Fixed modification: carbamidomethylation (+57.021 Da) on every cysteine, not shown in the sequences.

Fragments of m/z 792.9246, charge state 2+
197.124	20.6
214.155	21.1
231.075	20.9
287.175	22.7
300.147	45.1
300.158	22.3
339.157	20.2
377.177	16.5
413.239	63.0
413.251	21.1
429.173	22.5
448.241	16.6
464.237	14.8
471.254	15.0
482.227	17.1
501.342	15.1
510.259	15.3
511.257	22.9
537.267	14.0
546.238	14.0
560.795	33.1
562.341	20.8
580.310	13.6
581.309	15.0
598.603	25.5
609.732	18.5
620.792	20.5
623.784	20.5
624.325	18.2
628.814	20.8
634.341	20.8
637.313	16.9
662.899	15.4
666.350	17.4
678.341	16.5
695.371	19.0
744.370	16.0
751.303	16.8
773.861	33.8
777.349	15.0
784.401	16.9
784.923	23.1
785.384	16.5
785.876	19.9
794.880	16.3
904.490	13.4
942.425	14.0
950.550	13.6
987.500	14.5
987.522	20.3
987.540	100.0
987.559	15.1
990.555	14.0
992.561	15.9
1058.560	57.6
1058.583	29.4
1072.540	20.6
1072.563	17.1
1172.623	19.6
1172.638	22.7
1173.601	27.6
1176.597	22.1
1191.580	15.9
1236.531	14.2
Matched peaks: 448.241 [y4], 987.540 [y9], 1058.583 [y10], 1172.623 [y11], 300.158 [b3], 413.239 [b4], 695.371 [b7], 634.341 [y12-H2O 2+], 510.259 [b5-NH3], 580.310 [b6-H2O], 678.341 [b7-NH3], 784.401 [prec-NH3 2+]
Sequence: VAEINAPVETISDVK - 90%
Chemical formula: C69H117N17O25; Precursor error: -3.8 ppm; Source protein: Carboxypeptidase regulatory-like domain-containing protein (NEF87_005053, A0ABY6HZG1); Protein's organism: Candidatus Lokiarchaeum; Neutral mass: 1583.835 Da; Residues the ladder does not order: V1-E3, V8-I11, S12-K15

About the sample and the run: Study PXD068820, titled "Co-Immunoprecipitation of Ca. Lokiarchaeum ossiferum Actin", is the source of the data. Taxon: Candidatus Lokiarchaeum ossiferum. Experimental condition: material: formaldehyde-crosslinked cell lysate; treatment: anti-Lokiactin antibody pull-down; extract: immunoprecipitation, on-bead digest. The protease here was trypsin. Instrument | timsTOF HT.